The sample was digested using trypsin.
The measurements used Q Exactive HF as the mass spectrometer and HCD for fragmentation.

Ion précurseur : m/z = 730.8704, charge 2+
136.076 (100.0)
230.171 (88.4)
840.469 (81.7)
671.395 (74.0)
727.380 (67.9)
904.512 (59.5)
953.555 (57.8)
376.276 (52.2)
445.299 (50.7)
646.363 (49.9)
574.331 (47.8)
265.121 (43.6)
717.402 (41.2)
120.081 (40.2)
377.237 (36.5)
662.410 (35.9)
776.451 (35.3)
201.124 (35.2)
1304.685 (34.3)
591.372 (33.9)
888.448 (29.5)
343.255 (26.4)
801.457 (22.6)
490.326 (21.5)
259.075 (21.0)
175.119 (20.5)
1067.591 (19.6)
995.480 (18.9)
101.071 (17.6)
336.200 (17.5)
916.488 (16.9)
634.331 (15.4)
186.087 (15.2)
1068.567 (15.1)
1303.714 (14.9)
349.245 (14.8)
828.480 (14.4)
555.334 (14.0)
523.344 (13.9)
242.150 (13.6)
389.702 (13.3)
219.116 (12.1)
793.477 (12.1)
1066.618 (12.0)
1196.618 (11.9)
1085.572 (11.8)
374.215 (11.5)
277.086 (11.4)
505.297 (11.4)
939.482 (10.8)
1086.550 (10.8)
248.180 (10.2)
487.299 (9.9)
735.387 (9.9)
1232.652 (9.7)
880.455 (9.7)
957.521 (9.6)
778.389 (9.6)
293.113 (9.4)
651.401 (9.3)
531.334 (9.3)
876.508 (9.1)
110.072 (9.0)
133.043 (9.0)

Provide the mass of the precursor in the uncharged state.
By the relation M = (m/z − 1.00728) × 2, M is 1459.726 Da.

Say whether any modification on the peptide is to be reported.
Yes, it has a TMT 6/10/11-plex tag on the N-terminus and oxidation on M9.

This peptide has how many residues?
A total of 10 residues.

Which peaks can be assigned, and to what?
y2 265.121 | b1 377.237 | b2 490.326 | b3 591.372 | b4 662.410 | b5 776.451 | b6 904.512 | b8 1196.618 | y2-CH4SO 201.124 | a1 349.245 | Imm-Q 101.071 | Imm-F 120.081 | Imm-Y 136.076 | intact tag 230.171

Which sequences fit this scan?
[TMT6plex]-FITANQYEM[Oxidation]V
Assignment confidence: 99%

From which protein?
Tetraspanin (Tspan7, A0A9K3Y7X8), residues 240 to 249.